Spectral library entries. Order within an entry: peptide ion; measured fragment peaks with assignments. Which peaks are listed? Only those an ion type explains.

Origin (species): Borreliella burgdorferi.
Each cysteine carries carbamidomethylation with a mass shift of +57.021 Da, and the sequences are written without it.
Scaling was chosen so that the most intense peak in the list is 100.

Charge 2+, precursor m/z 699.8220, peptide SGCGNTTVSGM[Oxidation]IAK
129.102 53 y1-H2O
130.086 13 y1-NH3
133.043 90 imm. C(cam)
145.061 12 b2
147.113 26 y1
200.139 11 y2-H2O
218.060 21 internal GC
218.150 28 y2
275.083 12 internal GCG
277.097 14 a3
305.092 46 b3
331.235 26 y3
332.103 30 internal CGN
459.128 13 b5-NH3
471.293 11 y5-CH4SO
476.157 13 b5
535.291 24 y5
558.325 41 y6-CH4SO
577.207 11 b6
622.324 100 y6
657.393 29 y7-CH4SO
658.406 11 y7-CH4SO isotope
721.393 72 y7
758.443 60 y8-CH4SO
822.441 77 y8
859.489 50 y9-CH4SO
923.489 68 y9
973.534 52 y10-CH4SO
1030.556 61 y11-CH4SO
1037.532 35 y10
1077.529 19 y11-NH3
1094.551 50 y11
P(correct): 0.99